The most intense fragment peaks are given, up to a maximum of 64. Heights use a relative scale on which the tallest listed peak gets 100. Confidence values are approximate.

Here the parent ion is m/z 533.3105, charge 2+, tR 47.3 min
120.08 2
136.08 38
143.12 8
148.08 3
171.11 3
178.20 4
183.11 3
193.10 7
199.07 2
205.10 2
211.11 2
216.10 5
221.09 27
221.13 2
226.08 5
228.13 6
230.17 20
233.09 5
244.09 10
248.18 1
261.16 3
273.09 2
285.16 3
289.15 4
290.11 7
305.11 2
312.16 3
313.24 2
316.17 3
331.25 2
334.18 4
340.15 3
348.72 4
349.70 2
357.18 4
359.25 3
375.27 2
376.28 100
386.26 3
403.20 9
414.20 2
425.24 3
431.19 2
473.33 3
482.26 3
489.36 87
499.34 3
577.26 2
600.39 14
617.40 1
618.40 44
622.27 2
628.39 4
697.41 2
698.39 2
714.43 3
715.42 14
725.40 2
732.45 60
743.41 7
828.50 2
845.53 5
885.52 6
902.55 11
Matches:
  YGLNELK(+229.16) | 99%
Mods: a TMT 6/10/11-plex tag on K7 | Chemical formula: C46[13C]4H81N10[15N]O14 | Calculated monoisotopic mass: 1064.6069 Da | Precursor error: -0.4 ppm | Explained intensity: 83% | Bond coverage: 6 of 6 | Measured neutral mass: 1064.606 Da
Labelled peaks:
136.08: Y immonium
143.12: int. GL-CO
171.11: int. GL
193.10: a2
216.10: int. NE-CO
221.09: b2
226.08: int. NE-H2O
228.13: int. LN
230.17: whole tag
244.09: int. NE
285.16: int. GLN
316.17: b3-H2O
334.18: b3
357.18: int. LNE
359.25: y1-NH3
376.28: y1
414.20: int. GLNE
431.19: b4-NH3
489.36: y2
577.26: b5
600.39: y3-H2O
618.40: y3
714.43: y4-H2O
715.42: y4-NH3
732.45: y4
828.50: y5-NH3
845.53: y5
885.52: y6-NH3
902.55: y6

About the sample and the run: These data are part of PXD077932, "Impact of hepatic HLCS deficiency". The sample derives from Mus musculus. Conditions of this sample: run type: fraction series; material: liver; genotype: Hlcs floxed; time: 24 h fasted; tmt mix: eGFP-injected control and iCre-injected Hlcs liver knockout; fraction: 16. Protease: trypsin. Setup: Orbitrap Fusion Lumos, HCD.